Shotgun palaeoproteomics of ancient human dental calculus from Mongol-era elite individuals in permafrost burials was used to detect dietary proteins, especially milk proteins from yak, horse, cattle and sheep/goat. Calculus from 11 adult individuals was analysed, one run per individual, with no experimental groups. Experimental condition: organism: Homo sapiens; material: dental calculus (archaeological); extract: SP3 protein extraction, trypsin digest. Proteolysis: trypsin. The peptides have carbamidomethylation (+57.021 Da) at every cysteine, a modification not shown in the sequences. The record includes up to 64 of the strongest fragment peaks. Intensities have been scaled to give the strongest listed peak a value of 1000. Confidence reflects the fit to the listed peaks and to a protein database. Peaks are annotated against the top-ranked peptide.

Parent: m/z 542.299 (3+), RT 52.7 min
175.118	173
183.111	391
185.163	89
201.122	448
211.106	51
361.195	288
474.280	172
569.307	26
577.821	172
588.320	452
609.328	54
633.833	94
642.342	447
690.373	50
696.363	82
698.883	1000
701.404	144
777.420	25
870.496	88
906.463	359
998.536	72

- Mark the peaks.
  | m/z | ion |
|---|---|
| 175.12 | y1 |
| 361.20 | y2 |
| 474.28 | y3 |
| 588.32 | y4 |
| 701.40 | y5 |
| 998.54 | y8 |
| 577.82 | y9^2 |
| 642.34 | y10^2 |
| 698.88 | y11^2 |
| 569.31 | y9-NH3^2 |
| 633.83 | y10-NH3^2 |
| 690.37 | y11-NH3^2 |
| 211.11 | b2-H2O |
| 609.33 | b5-H2O |
| 777.42 | b7-H2O |
| 906.46 | b8-H2O |
| 201.12 | a2 |

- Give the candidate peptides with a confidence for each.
  EVLERPAELNIWR (prob. 99%)